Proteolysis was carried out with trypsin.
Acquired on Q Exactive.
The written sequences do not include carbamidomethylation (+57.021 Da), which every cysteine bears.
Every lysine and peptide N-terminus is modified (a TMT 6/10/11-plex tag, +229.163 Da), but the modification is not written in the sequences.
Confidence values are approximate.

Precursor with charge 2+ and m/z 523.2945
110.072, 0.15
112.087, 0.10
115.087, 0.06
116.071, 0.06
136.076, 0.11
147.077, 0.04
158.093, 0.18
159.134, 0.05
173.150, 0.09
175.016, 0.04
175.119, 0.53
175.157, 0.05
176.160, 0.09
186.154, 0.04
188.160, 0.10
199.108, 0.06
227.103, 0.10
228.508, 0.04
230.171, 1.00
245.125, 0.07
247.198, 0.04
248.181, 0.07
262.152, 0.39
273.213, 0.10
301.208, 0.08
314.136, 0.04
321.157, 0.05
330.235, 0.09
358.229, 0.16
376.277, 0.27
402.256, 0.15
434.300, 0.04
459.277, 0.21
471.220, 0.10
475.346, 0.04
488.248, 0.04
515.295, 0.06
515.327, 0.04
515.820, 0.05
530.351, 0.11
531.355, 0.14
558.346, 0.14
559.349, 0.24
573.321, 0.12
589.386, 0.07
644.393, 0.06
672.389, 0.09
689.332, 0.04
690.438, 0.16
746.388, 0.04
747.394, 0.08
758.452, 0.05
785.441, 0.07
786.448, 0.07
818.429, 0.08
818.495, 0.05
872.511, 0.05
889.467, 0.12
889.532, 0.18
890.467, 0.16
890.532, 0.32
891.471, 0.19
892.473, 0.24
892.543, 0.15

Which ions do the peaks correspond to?
whole tag = 230.171, y1 = 175.119, y2 = 262.152, b3 = 459.277, y1-NH3 = 158.093, b2 = 402.256, b4 = 558.346, a4 = 530.351, imm. R-NH3 = 112.087, a1 = 273.213, y4-NH3 = 471.220, b1 = 301.208, y2-NH3 = 245.125, internal PES = 314.136, y4 = 488.248

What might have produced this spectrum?
ATGVPESR
Confidence: confident, 98%

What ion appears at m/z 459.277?
The peak at m/z 459.277 is assigned to b3, which represents the first 3 residues (ATG), charge 1+.

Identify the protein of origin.
LETM1 domain-containing protein YLH47, mitochondrial (YLH47, Q06493), residues 221 to 228.

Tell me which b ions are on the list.
b1, b2, b3 and b4.